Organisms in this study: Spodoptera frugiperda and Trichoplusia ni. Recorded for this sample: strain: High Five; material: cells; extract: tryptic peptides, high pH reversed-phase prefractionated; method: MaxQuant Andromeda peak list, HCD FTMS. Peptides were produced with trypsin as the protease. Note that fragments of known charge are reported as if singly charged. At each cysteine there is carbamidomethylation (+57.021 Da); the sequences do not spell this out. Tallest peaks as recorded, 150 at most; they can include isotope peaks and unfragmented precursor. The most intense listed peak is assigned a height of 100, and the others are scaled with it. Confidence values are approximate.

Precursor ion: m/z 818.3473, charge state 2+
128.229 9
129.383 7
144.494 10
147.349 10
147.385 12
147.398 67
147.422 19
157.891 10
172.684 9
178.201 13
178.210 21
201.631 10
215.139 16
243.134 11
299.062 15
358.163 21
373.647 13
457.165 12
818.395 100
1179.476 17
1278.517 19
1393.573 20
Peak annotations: 1179.476 [y10]; 1393.573 [y12 +DV]; 243.134 [b2 +IE]; 358.163 [b3 +D]; 215.139 [a2]
Top candidate: IEDVGEDDEEDKDK
Confidence in the match: 60%
Observed mass: 1634.680 Da